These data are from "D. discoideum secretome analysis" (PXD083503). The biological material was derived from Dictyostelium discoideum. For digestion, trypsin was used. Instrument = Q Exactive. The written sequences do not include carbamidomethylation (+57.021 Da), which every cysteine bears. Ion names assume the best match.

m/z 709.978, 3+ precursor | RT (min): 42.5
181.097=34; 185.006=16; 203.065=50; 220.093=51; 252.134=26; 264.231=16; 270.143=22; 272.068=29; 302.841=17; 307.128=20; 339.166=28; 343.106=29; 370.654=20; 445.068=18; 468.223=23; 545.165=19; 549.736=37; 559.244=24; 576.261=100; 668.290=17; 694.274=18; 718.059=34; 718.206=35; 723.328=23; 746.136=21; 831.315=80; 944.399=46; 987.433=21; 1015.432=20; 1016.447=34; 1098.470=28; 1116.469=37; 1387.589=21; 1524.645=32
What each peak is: 576.261 [y6]; 831.315 [b7]; 220.093 [y2]; 203.065 [y2-NH3]; 944.399 [b8]; 1116.469 [b10]; 549.736 [b10-H2O 2+]; 1098.470 [b10-H2O]; 252.134 [internal PTA-H2O]; 723.328 [y7]; 270.143 [internal PTA]; 1387.589 [b13-H2O]; 307.128 [y3]; 1015.432 [b9]
Best candidate: DRNNNCGIATMASFPTASSN - 0.90
PTMs: only the fixed ones | Calculated mass: 2126.9110 Da | Intensity explained: 54% | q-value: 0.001 | Protein: Cysteine proteinase 4 (cprD, P54639) | Protein positions: 423-442 | Observed mass: 2126.912 Da | Residues the ladder does not order: D1-G7, M11-S13, P15-A17, S19-N20